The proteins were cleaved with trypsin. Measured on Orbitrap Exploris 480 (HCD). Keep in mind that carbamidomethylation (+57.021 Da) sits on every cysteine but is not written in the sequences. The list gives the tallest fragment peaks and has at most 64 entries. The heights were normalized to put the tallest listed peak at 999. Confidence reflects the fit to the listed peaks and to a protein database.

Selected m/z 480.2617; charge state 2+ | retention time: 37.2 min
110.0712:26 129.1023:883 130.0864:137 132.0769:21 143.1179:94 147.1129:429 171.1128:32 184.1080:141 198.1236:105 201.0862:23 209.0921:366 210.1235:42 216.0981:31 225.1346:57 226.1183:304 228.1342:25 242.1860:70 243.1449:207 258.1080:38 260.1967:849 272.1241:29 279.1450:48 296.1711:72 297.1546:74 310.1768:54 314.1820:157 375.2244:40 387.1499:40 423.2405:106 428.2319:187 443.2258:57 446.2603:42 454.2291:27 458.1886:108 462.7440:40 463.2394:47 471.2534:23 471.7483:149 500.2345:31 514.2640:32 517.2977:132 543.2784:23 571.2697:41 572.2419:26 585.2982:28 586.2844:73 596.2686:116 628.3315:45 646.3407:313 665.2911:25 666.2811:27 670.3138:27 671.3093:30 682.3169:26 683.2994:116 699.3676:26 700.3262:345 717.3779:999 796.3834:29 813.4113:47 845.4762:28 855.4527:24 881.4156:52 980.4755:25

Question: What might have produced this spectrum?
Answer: NKAEAADIK
Confidence: very strong

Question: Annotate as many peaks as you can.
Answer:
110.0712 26 ?
129.1023 883 y1-H2O
130.0864 137 y1-NH3
132.0769 21 ?
143.1179 94 ?
147.1129 429 y1
171.1128 32 ?
184.1080 141 ?
198.1236 105 ?
201.0862 23 int(AE)
209.0921 366 ?
210.1235 42 ?
216.0981 31 ?
225.1346 57 b2-H2O
226.1183 304 b2-NH3
228.1342 25 ?
242.1860 70 y2-H2O
243.1449 207 b2
258.1080 38 int(AAD)
260.1967 849 y2
272.1241 29 int(AEA)
279.1450 48 ?
296.1711 72 b3-H2O
297.1546 74 b3-NH3
310.1768 54 ?
314.1820 157 b3
375.2244 40 y3
387.1499 40 int(EAAD)
423.2405 106 y8++
428.2319 187 ?
443.2258 57 b4
446.2603 42 y4
454.2291 27 ?
458.1886 108 ?
462.7440 40 ?
463.2394 47 ?
471.2534 23 parent-H2O++
471.7483 149 parent-NH3++
500.2345 31 ?
514.2640 32 b5
517.2977 132 y5
543.2784 23 ?
571.2697 41 ?
572.2419 26 ?
585.2982 28 b6
586.2844 73 ?
596.2686 116 ?
628.3315 45 y6-H2O
646.3407 313 y6
665.2911 25 ?
666.2811 27 ?
670.3138 27 ?
671.3093 30 ?
682.3169 26 b7-H2O
683.2994 116 b7-NH3
699.3676 26 y7-H2O
700.3262 345 b7
717.3779 999 y7
796.3834 29 b8-NH3
813.4113 47 b8
845.4762 28 y8
855.4527 24 ?
881.4156 52 ?
980.4755 25 ?

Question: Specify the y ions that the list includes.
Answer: y1, y2, y3, y4, y5, y6, y7 and y8.